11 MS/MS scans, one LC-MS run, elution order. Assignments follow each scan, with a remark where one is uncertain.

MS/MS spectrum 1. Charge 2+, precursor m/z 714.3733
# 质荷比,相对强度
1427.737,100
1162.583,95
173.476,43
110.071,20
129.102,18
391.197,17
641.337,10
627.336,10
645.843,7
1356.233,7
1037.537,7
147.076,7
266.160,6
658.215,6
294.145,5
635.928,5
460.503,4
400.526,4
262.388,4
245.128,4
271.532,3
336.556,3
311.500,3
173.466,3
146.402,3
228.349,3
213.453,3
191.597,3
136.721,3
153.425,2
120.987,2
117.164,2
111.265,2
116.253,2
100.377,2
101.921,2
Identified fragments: y1 = 147.08; y2 = 294.15; y3 = 391.20; y11 = 1162.58; y12^2+ = 645.84; b2 = 266.16; b12^2+ = 641.34; parent = 1427.74; PF internal = 245.13; Imm-H = 110.07
Matches:
- HKGEIRGASTPFQ: 90%

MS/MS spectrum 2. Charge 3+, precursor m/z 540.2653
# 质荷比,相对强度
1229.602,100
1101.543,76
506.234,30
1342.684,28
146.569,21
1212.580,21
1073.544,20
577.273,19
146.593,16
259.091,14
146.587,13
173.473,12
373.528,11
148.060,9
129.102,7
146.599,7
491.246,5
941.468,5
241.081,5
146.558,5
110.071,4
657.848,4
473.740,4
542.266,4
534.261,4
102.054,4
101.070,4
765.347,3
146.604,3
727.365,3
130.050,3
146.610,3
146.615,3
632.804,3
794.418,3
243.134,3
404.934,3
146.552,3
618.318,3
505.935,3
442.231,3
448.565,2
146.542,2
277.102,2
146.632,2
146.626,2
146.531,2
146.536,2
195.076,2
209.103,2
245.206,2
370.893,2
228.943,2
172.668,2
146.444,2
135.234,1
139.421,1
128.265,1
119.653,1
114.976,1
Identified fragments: y1 = 148.06; y2 = 277.10; y8 = 941.47; b4 = 506.23; b5 = 577.27; b7 = 765.35; b10 = 1101.54; b11 = 1229.60; b12 = 1342.68; y1-H2O = 130.05; y2-H2O = 259.09; b9-H2O^2+ = 473.74; b10-H2O^2+ = 542.27; b11-NH3 = 1212.58; b13-H2O^2+ = 727.37; a10 = 1073.54; parent-H2O^3+ = 534.26; AH internal = 209.10; LE internal = 243.13; Imm-Q = 101.07; Imm-E = 102.05; Imm-H = 110.07
Matches:
- RFSDATSKAHQLEE: 98%

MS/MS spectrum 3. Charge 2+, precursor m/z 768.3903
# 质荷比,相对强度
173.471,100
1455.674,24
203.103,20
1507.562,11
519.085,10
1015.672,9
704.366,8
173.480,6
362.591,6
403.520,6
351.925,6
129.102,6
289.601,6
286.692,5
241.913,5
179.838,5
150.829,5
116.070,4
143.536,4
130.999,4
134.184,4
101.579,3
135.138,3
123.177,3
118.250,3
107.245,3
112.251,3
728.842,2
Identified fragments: no ion series assigned
Matches: unassigned

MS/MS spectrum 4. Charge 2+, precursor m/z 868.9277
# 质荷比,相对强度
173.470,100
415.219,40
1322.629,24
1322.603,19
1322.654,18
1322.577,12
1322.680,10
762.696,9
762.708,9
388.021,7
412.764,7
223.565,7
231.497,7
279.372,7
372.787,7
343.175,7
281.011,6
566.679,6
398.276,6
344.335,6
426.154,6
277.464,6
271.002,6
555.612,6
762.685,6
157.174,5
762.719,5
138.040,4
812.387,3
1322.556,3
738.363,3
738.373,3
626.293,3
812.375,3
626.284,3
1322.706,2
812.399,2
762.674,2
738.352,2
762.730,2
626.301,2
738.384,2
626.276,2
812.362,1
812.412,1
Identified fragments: y4 = 415.22; b3 = 343.18; b6 = 626.29; b8 = 812.39; b13 = 1322.63
Matches:
- GERPADVSPTSPQPEGL: 65%

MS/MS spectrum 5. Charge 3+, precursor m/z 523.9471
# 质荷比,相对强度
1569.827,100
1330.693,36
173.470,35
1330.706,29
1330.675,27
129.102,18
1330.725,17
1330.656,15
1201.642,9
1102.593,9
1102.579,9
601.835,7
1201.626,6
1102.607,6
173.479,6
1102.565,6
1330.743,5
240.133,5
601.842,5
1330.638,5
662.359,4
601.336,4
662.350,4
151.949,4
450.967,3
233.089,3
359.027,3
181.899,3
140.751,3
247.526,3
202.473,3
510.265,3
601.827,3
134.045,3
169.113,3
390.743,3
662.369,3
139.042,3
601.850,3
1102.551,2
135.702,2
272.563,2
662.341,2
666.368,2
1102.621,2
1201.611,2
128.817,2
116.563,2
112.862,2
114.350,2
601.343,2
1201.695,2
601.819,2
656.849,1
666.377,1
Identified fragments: y1 = 134.05; y9 = 1102.58; y10 = 1201.64; y10^2+ = 601.34; y11 = 1330.69; b2 = 240.13; b11^2+ = 662.35; y11-H2O^2+ = 656.85; parent = 1569.83
Matches:
- [Gln->pyro-Glu]-QKEVLERTRAELD: 70%

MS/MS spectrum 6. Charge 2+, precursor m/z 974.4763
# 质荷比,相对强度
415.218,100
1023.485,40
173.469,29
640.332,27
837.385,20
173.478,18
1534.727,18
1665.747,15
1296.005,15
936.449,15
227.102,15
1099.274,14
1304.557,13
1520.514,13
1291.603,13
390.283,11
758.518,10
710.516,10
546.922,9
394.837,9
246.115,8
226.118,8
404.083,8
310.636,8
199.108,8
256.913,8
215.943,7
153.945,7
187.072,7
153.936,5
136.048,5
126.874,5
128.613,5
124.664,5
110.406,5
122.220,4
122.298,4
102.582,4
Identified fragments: y4 = 415.22; y6 = 640.33; b8 = 837.39; b9 = 936.45; b10 = 1023.49; b13-NH3 = 1291.60; GE internal = 187.07; PT internal = 199.11; PQ internal = 226.12; PE internal = 227.10
Matches:
- NPGERPADVSPTSPQPEGL: 90%

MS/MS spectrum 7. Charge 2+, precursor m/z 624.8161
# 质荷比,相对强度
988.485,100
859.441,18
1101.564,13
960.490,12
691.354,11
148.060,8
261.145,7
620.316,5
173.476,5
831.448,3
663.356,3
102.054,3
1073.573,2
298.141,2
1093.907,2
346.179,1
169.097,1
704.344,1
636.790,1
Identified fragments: y1 = 148.06; y2 = 261.15; b6 = 620.32; b7 = 691.35; b7^2+ = 346.18; b9 = 859.44; b10 = 988.49; b11 = 1101.56; a7 = 663.36; a9 = 831.45; a10 = 960.49; a11 = 1073.57; PA internal = 169.10; PAE internal = 298.14; Imm-E = 102.05
Matches:
- [Gln->pyro-Glu]-QPSPARAPAELE: 90%

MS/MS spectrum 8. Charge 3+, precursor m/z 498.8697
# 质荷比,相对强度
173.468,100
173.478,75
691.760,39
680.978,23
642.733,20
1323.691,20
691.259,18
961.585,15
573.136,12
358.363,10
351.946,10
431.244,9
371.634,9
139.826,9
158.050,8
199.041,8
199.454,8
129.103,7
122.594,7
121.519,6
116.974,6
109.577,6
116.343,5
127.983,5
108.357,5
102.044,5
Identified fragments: no ion series assigned
Matches: unknown

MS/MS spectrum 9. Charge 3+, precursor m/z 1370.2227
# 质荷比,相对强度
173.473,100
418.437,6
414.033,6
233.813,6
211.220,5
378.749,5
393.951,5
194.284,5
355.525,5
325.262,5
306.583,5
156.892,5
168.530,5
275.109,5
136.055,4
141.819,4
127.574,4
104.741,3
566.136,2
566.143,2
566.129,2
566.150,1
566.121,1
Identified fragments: no ion series assigned
Matches: unidentified

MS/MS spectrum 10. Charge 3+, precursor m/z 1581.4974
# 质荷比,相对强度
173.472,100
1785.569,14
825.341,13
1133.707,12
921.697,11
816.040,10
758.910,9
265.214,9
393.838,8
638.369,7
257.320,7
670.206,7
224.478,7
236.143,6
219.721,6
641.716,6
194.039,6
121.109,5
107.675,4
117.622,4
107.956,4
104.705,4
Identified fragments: no ion series assigned
Matches: unidentified

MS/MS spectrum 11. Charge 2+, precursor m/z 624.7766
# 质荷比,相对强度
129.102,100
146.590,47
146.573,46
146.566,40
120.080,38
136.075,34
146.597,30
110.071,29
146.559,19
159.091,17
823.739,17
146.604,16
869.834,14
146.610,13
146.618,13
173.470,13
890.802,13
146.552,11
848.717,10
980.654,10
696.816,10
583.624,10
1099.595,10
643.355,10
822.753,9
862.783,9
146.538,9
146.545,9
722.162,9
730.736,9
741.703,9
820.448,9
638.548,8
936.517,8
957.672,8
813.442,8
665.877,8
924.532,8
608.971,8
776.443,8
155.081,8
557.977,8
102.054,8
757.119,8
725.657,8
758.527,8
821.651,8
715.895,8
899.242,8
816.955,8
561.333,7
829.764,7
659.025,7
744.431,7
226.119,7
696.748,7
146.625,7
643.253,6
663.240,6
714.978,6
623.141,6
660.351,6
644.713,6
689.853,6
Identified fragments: no ion series assigned
Matches: unknown

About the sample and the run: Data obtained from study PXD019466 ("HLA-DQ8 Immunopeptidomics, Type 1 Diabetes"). Derived from Homo sapiens. Peptides presented by HLA-DQ8 were immunopurified from one EBV-transformed B lymphoblastoid cell line to identify linear, spliced and modified peptides. The design is a single sample split into HPLC fractions, with no comparison between conditions. The sample: material: B lymphoblastoid cells (EBV-transformed), HLA-DQ8 immunopurified peptides; extract: anti-HLA-DQ immunoaffinity, acid elution. The workflow contained no protease digestion step. The mass spectrometer was Orbitrap Fusion.